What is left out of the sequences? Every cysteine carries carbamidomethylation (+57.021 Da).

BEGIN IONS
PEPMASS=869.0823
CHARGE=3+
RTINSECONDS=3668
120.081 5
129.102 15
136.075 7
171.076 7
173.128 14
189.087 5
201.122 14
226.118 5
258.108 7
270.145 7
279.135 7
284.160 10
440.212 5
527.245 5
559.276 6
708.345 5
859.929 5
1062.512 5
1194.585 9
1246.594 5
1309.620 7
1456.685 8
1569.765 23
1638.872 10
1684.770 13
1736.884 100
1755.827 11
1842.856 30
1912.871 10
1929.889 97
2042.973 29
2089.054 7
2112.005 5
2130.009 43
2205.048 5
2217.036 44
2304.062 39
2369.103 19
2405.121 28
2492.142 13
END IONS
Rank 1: LSTSSSISSADLFDEQRKQTAGNY, 99%
Formula: C109H173N31O43
Precursor error: -2.0 ppm
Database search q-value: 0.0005
Protein match: ADP-ribosylation factor GTPase-activating protein 3 (Arfgap3, Q9D8S3)
Stretches of unproven order: A10-D11, E15-Y24
Peak identities: 1194.585: y_10; 1309.620: y_11 +D; 1456.685: y_12 +F; 1569.765: y_13 +L; 1755.827: y_15 +AD; 1842.856: y_16 +S; 1929.889: y_17 +S; 2042.973: y_18 +I; 2130.009: y_19 +S; 2217.036: y_20 +S; 2304.062: y_21 +S; 2405.121: y_22 +T; 2492.142: y_23 +S; 201.122: b_2 +LS; 1912.871: y_17-NH3; 2112.005: y_19-H2O; 284.160: b_3-H2O; 173.128: a_2; 171.076: ST-H2O internal; 189.087: ST internal; 258.108: EQ internal; 120.081: immonium F; 136.075: immonium Y

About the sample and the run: Source species: Mus musculus. These are peptides measured without any protease digest. What were the spectra measured on? Q Exactive.